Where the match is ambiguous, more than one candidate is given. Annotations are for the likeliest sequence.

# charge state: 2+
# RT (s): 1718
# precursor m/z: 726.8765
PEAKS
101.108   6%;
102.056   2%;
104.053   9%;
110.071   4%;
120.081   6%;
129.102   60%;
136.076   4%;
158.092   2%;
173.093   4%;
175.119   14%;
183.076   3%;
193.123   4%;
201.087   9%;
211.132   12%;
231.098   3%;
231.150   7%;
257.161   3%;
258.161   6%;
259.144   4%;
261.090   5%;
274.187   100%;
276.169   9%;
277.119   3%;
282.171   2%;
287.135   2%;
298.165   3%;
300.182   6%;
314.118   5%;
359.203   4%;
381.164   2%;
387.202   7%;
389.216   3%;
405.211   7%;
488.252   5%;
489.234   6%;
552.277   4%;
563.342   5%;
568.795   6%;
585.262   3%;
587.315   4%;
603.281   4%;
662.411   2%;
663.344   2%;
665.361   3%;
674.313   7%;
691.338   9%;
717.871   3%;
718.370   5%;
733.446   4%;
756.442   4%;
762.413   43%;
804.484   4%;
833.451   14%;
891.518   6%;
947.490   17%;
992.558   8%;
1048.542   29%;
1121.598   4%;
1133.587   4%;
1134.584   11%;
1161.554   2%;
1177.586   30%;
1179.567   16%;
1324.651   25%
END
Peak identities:
| m/z | ion |
|---|---|
| 101.108 | a1 |
| 102.056 | immonium E |
| 120.081 | immonium F |
| 136.076 | immonium Y |
| 158.092 | y1-NH3 |
| 175.119 | y1 |
| 231.098 | internal ET |
| 257.161 | y2-NH3 |
| 258.161 | b2-H2O |
| 259.144 | b2-NH3 |
| 274.187 | y2 |
| 276.169 | b2 |
| 277.119 | internal FE |
| 287.135 | internal TNA |
| 387.202 | b3-H2O |
| 389.216 | y3 |
| 405.211 | b3 |
| 488.252 | b4-H2O |
| 489.234 | b4-NH3 |
| 552.277 | y4 |
| 603.281 | b5-NH3 |
| 663.344 | a6 |
| 665.361 | y5 |
| 674.313 | b6-NH3 |
| 691.338 | b6 |
| 717.871 | parent-H2O^2+ |
| 718.370 | parent-NH3^2+ |
| 762.413 | y6 |
| 833.451 | y7 |
| 947.490 | y8 |
| 1048.542 | y9 |
| 1161.554 | b10-H2O |
| 1177.586 | y10 |
| 1179.567 | b10 |
| 1324.651 | y11 |
First choice: KFETNAPLYDVR
Probability: 0.99
Competing matches: none
Mods: none
Formula: C66H101N17O20
Calculated monoisotopic mass: 1451.7409 Da
Precursor mass error: -1.7 ppm
Bond coverage: 11 of 11
From protein: Phosphate-selective porin O and P (MXAN_0562, Q1DEU2)
Species: Myxococcus xanthus
Order not shown by the fragments: none
Probably co-isolated: EAMETSAAVTTLTK (2+), giving b2 201.087, y5 563.342, y6 662.411, y7 733.446, y8 804.484, y9 891.518, y10 992.558, y11 1121.598

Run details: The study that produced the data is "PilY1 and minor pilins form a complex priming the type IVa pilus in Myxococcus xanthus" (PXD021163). Sample origin: Myxococcus xanthus DK 1622. Sample conditions: strain: DK1622 derivative. Enzyme: trypsin. Instrument of acquisition: Q Exactive.